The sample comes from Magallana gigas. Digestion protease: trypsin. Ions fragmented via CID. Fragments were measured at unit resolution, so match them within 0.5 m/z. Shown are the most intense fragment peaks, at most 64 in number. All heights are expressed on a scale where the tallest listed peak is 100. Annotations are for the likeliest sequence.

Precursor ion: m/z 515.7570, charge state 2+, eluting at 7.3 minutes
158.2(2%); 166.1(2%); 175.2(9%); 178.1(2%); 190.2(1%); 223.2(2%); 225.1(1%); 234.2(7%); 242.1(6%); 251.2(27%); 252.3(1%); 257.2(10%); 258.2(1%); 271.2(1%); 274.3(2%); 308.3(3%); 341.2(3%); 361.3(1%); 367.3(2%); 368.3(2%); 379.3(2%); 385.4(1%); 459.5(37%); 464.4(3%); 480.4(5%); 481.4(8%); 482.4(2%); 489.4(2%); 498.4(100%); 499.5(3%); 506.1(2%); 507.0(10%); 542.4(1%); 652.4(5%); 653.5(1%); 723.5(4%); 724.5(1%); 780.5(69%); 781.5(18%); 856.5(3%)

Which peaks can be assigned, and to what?
175.2 (y1); 223.2 (a2); 234.2 (b2-NH3); 251.2 (b2); 308.3 (b3); 379.3 (b4); 459.5 (y8^2+); 489.4 (y4); 507.0 (precursor-H2O^2+); 542.4 (b5); 780.5 (y7); 781.5 (y7 isotope); 856.5 (b8)

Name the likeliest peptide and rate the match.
{"IHGAYQADR": "99%"}

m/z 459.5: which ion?
m/z: 459.5 | Ion: y8^2+ | Description: the last 8 residues (HGAYQADR), charge 2+

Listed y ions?
y1, y4, y7 and y8.

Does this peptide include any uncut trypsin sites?
No.